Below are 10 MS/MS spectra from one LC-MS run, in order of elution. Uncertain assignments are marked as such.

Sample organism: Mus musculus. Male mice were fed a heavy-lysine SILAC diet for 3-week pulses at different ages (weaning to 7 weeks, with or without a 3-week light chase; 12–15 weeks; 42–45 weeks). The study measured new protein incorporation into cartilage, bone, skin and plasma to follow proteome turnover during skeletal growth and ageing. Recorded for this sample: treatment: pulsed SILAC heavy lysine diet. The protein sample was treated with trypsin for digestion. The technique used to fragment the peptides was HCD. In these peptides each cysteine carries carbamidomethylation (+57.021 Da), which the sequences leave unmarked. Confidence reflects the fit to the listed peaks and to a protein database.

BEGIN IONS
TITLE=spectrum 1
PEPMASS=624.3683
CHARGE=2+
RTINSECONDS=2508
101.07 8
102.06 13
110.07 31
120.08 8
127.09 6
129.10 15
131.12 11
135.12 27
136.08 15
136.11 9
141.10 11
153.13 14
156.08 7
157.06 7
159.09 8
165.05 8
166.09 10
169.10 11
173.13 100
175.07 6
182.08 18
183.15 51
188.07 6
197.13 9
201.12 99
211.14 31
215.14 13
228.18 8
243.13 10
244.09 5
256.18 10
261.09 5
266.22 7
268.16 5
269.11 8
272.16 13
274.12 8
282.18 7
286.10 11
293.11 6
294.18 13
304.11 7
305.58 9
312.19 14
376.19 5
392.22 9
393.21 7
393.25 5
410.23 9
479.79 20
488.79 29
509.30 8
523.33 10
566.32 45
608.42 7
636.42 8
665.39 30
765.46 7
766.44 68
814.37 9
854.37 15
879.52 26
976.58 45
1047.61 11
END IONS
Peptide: SLAPLTVGVQEK[Label:13C(6)] 99%
Taxon: Mus musculus
Interpreted peaks: 101.07 immonium Q; 102.06 immonium E; 135.12 y1-H2O; 136.11 y1-NH3; 141.10 int AP-CO; 153.13 y1; 169.10 int AP; 173.13 a2; 183.15 int PL-CO; 197.13 int LT-H2O; 201.12 b2; 211.14 int PL; 215.14 int LT; 272.16 b3; 282.18 y2; 294.18 int PLT-H2O; 312.19 int PLT; 392.22 y3-H2O; 393.21 y3-NH3; 410.23 y3; 479.79 y9-H2O²⁺; 488.79 y9²⁺; 509.30 y4; 566.32 y5; 665.39 y6; 766.44 y7; 879.52 y8; 976.58 y9; 1047.61 y10

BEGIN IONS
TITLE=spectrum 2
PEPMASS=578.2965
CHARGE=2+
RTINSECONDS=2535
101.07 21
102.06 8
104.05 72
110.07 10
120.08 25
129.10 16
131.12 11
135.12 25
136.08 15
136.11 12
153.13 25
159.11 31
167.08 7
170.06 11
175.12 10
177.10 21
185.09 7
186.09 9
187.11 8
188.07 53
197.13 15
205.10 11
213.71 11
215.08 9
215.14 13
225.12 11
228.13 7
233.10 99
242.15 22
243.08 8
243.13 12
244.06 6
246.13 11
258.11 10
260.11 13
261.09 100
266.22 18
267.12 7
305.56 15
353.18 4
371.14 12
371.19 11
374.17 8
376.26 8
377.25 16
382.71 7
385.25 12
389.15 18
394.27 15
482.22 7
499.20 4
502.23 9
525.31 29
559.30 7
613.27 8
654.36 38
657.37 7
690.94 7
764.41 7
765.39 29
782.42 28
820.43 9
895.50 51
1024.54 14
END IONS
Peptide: MELQEMQLK[Label:13C(6)] 99%
Taxon: Mus musculus
Interpreted peaks: 101.07 immonium Q; 102.06 immonium E; 104.05 immonium M; 135.12 y1-H2O; 136.11 y1-NH3; 153.13 y1; 215.14 int EL-CO; 225.12 int EL-H2O; 233.10 a2; 242.15 int LQ; 243.08 b2-H2O; 243.13 int EL; 258.11 int QE; 260.11 int MQ; 261.09 b2; 266.22 y2; 353.18 int ELQ-H2O; 371.14 int QEM-H2O; 371.19 int ELQ; 374.17 b3; 376.26 y3-H2O; 377.25 y3-NH3; 382.71 y6-H2O²⁺; 389.15 int QEM; 394.27 y3; 502.23 b4; 525.31 y4; 613.27 b5-H2O; 654.36 y5; 764.41 y6-H2O; 765.39 y6-NH3; 782.42 y6; 895.50 y7; 1024.54 y8

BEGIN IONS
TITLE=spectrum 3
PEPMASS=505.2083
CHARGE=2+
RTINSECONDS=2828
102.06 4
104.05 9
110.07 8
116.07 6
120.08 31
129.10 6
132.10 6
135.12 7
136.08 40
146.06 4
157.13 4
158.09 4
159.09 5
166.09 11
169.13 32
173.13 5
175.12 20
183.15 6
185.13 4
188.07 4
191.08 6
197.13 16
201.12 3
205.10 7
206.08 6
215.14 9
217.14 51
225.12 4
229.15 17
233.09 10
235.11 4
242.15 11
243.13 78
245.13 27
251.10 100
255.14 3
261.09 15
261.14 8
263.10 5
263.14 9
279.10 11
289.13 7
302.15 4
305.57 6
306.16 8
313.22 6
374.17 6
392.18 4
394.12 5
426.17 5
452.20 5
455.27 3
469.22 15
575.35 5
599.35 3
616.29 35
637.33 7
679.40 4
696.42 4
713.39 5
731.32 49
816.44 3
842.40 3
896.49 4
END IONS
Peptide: DYDFYMR 98%
Taxon: Mus musculus
Interpreted peaks: 104.05 immonium M; 120.08 immonium F; 136.08 immonium Y; 158.09 y1-NH3; 175.12 y1; 235.11 int DF-CO; 251.10 a2; 261.09 b2-H2O; 263.10 int DF; 279.10 b2; 289.13 y2-NH3; 306.16 y2; 394.12 b3; 426.17 int YDF; 452.20 y3-NH3; 469.22 y3; 616.29 y4; 731.32 y5

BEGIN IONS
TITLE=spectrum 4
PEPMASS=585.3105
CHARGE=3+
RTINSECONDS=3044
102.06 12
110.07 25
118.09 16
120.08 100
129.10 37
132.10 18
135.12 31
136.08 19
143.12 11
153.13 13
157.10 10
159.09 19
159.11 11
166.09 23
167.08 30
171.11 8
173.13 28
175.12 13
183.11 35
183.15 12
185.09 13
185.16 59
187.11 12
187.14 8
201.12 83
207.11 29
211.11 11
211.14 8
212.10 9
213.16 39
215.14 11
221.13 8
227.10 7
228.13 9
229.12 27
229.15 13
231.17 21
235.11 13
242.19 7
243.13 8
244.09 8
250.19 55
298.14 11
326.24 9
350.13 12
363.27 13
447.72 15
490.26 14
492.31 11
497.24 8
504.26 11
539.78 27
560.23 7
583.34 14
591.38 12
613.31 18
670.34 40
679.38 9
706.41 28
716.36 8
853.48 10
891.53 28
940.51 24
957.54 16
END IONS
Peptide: ADKAELEHIAFNPSLV 85%
Taxon: Mus musculus
Interpreted peaks: 102.06 immonium E; 110.07 immonium H; 118.09 y1; 120.08 immonium F; 185.09 b4-NH3²⁺; 213.16 y2-H2O; 231.17 y2; 298.14 b3-NH3; 447.72 b8²⁺; 504.26 b9²⁺; 539.78 b10²⁺; 613.31 b11²⁺; 670.34 b12²⁺

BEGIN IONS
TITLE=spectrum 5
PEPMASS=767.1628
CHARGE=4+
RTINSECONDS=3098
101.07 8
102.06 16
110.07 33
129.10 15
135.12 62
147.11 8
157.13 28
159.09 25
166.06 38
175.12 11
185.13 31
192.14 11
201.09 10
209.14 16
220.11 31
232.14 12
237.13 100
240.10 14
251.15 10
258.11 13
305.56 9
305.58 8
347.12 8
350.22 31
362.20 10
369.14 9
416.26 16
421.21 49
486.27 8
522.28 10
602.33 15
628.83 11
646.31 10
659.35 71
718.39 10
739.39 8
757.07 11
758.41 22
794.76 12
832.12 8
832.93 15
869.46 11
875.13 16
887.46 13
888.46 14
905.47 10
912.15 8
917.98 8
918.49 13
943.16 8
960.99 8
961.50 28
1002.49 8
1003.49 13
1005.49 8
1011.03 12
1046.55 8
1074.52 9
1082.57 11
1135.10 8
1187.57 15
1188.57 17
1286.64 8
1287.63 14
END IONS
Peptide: IAEQELLDASERVQLLHTQNTSLINTK picked at isotope +1 35%
Interpreted peaks: 101.07 immonium Q; 102.06 immonium E; 110.07 immonium H; 129.10 y1-H2O; 147.11 y1; 157.13 a2; 185.13 b2; 362.20 y3; 628.83 y11²⁺; 718.39 y19³⁺; 832.12 y22³⁺

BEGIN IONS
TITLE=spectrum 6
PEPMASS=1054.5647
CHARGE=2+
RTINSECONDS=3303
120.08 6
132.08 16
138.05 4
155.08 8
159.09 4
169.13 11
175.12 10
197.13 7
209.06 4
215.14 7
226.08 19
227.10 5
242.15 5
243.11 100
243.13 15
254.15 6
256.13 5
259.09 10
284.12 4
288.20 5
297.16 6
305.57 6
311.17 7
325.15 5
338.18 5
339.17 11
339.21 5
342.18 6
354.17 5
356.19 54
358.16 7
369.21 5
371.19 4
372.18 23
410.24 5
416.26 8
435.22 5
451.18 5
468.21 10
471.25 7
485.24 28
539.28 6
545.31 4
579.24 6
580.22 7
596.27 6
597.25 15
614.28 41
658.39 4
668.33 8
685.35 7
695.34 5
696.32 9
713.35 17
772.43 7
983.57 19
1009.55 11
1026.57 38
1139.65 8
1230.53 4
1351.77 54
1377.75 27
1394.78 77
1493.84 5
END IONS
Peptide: NQLEEVPSALPRN[Deamidated]LEQLR picked at isotope +1 90%
Taxon: Mus musculus
Interpreted peaks: 169.13 int VP-CO; 175.12 y1; 197.13 int VP; 215.14 int LE-CO; 226.08 b2-NH3; 242.15 int QL; 243.11 b2; 243.13 int LE; 256.13 int PSA; 259.09 int EE; 288.20 y2; 338.18 b3-H2O; 339.17 b3-NH3; 354.17 int LEE-H2O; 356.19 b3; 358.16 int EEV; 369.21 int PSAL; 371.19 int QLE; 372.18 int LEE; 416.26 y3; 468.21 b4-NH3; 471.25 int LEEV; 485.24 b4; 545.31 y4; 596.27 b5-H2O; 597.25 b5-NH3; 614.28 b5; 658.39 y5; 685.35 a6; 695.34 b6-H2O; 696.32 b6-NH3; 713.35 b6; 1009.55 y8-NH3; 1026.57 y8; 1139.65 y9; 1377.75 y12-NH3; 1394.78 y12; 1493.84 y13

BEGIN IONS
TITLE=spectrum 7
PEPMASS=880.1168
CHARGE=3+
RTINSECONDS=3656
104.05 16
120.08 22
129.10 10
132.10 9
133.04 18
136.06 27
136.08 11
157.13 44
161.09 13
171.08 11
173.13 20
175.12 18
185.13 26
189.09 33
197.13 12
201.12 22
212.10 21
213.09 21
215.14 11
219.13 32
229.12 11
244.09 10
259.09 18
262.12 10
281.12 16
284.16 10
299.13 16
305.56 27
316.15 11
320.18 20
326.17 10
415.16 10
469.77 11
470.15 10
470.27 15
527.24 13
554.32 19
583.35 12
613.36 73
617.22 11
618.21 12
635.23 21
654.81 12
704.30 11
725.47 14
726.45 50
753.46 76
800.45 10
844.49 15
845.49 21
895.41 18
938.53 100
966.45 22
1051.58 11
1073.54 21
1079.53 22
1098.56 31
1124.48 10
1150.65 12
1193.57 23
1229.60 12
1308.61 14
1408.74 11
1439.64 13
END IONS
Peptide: ERAILGLPNSVEEMCPDIPVLER picked at isotope +1 99%
Taxon: Mus musculus
Interpreted peaks: 104.05 immonium M; 133.04 immonium C(cam); 175.12 y1; 281.12 int PNS-H2O; 299.13 int PNS; 316.15 int SVE; 326.17 int PDI; 469.77 y8²⁺; 470.27 b4; 527.24 int PNSVE; 583.35 b5; 613.36 y5; 725.47 a7; 726.45 y6; 753.46 b7; 938.53 y8; 1051.58 b10; 1098.56 y9; 1150.65 b11; 1229.60 y10; 1408.74 b13

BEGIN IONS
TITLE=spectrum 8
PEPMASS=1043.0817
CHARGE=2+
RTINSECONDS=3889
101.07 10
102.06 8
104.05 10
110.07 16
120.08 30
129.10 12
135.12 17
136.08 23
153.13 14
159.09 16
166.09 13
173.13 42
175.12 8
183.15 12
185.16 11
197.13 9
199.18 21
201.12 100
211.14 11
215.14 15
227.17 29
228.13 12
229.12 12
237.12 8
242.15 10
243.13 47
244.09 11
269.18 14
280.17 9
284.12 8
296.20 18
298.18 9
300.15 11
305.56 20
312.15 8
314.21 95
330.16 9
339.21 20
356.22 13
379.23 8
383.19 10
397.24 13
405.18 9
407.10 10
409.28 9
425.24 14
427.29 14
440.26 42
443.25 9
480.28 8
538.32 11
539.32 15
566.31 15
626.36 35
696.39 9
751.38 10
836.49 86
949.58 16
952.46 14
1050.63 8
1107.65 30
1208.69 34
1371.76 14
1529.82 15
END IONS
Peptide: SIILEGTYTGTLPISVTWK[Label:13C(6)] 99%
Taxon: Mus musculus
Interpreted peaks: 102.06 immonium E; 135.12 y1-H2O; 136.08 immonium Y; 153.13 y1; 159.09 immonium W; 173.13 a2; 183.15 int LP-CO; 197.13 int TL-H2O; 199.18 int II-CO; 201.12 b2; 211.14 int LP; 215.14 int TL; 227.17 int II; 243.13 int LE; 280.17 int PIS-H2O; 296.20 b3-H2O; 298.18 int PIS; 300.15 int LEG; 314.21 b3; 339.21 y2; 356.22 int ILE; 397.24 int PISV; 409.28 b4-H2O; 427.29 b4; 440.26 y3; 538.32 b5-H2O; 539.32 y4; 626.36 y5; 696.39 b7-H2O; 836.49 y7; 949.58 y8; 1050.63 y9; 1107.65 y10; 1208.69 y11; 1371.76 y12; 1529.82 y14

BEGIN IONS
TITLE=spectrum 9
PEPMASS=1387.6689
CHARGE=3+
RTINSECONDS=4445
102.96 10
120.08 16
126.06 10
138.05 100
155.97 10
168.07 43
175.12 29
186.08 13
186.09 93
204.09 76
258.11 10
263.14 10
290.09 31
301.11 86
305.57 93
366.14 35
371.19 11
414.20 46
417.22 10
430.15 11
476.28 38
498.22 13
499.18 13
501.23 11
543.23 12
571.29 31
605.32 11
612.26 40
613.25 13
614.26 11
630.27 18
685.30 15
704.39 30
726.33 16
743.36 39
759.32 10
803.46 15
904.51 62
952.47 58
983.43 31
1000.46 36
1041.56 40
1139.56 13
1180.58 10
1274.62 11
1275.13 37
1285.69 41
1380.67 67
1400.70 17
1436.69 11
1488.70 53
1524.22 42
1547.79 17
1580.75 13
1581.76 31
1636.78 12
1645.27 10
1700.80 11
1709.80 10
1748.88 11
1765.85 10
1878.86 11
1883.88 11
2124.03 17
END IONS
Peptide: NADLSELQEIASEPDSTHVYNVAEFDLMHTVVESLTR picked at isotope +1 99%
Taxon: Mus musculus
Interpreted peaks: 120.08 immonium F; 175.12 y1; 186.09 b2; 258.11 int QE; 263.14 int VY; 301.11 b3; 371.19 int ELQ; 414.20 b4; 476.28 y4; 501.23 b5; 605.32 y5; 612.26 b6-H2O; 613.25 b6-NH3; 630.27 b6; 704.39 y6; 726.33 b7-NH3; 743.36 b7; 803.46 y7; 904.51 y8; 983.43 b9-NH3; 1000.46 b9; 1041.56 y9; 1180.58 y20²⁺; 1274.62 y22²⁺; 1275.13 y22²⁺ iso1; 1285.69 y11; 1380.67 y24²⁺; 1400.70 y12; 1436.69 y25-NH3²⁺; 1488.70 y26²⁺; 1524.22 y27²⁺; 1547.79 y13; 1580.75 y28²⁺; 1636.78 y29-NH3²⁺; 1645.27 y29²⁺; 1700.80 y30-NH3²⁺; 1765.85 y31²⁺; 2124.03 y18

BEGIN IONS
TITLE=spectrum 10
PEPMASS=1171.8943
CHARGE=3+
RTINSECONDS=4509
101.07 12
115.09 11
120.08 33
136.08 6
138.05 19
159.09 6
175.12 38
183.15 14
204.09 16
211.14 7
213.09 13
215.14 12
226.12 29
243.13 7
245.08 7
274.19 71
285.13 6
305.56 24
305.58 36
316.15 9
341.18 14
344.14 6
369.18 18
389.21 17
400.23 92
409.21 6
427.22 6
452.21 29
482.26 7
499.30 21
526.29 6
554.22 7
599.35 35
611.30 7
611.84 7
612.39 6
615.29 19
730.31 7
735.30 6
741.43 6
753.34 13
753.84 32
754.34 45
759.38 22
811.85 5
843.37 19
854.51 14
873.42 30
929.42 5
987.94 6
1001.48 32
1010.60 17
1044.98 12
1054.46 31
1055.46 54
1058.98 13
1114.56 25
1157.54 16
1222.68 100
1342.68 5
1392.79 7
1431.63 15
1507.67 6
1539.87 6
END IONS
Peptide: EADQGAYTCEAMNSRGMVFGIPDGVLELVPQR picked at isotope +3 90%
Taxon: Mus musculus
Interpreted peaks: 101.07 immonium Q; 120.08 immonium F; 136.08 immonium Y; 175.12 y1; 369.18 int PDGV; 400.23 y3; 482.26 int PDGVL; 499.30 y4; 554.22 b6-H2O; 611.30 int PDGVLE; 611.84 y11²⁺; 612.39 y5; 735.30 b7; 741.43 y6; 854.51 y7; 1010.60 y9; 1222.68 y11; 1392.79 y13; 1539.87 y14